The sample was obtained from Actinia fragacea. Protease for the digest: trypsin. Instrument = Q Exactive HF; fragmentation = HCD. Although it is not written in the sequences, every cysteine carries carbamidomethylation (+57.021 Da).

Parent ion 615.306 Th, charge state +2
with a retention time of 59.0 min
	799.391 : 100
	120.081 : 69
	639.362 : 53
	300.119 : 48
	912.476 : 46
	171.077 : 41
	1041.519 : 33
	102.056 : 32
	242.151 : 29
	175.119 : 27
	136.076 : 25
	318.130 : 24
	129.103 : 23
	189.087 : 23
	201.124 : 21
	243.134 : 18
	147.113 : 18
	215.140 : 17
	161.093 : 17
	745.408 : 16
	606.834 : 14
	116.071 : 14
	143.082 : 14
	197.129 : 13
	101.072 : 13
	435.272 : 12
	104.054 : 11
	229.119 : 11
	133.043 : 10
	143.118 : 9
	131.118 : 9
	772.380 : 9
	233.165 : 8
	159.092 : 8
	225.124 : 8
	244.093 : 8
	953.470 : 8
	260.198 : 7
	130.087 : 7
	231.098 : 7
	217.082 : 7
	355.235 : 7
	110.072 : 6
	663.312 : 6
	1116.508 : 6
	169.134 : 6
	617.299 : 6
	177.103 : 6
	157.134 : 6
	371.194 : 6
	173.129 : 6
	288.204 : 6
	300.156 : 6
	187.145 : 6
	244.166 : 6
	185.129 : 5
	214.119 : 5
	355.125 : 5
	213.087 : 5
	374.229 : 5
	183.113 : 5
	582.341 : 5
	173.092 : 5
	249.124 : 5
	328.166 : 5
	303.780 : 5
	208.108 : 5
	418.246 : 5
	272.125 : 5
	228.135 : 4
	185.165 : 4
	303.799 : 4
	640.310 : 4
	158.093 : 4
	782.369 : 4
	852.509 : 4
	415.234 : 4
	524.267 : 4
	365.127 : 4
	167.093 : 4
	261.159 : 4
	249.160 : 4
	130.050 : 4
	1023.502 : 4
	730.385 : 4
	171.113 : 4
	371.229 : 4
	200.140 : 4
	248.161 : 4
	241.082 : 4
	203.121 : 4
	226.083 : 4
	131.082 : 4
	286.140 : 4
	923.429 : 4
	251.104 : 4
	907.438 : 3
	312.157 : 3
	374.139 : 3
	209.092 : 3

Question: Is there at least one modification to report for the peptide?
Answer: The answer is no.

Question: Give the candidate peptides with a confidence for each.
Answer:
1) STEICGFFLR [99%]

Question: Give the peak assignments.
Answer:
  102.056 imm. E
  120.081 imm. F
  133.043 imm. C(cam)
  158.093 y1-NH3
  161.093 a2
  171.077 b2-H2O
  175.119 y1
  189.087 b2
  213.087 internal TE-H2O
  215.140 internal EI-CO
  225.124 internal EI-H2O
  231.098 internal TE
  233.165 internal FL-CO
  243.134 internal EI
  261.159 internal FL
  288.204 y2
  300.119 b3-H2O
  318.130 b3
  365.127 internal CGF
  418.246 y3-NH3
  435.272 y3
  582.341 y4
  639.362 y5
  782.369 y6-NH3
  799.391 y6
  912.476 y7
  1023.502 y8-H2O
  1041.519 y8

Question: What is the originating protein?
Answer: Protein mono-ADP-ribosyltransferase PARP12-like (LOC116300153, A0A6P8I9U6, Actinia tenebrosa), residues 282 to 291.

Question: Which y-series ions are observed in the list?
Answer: y1, y2, y3, y4, y5, y6, y7 and y8.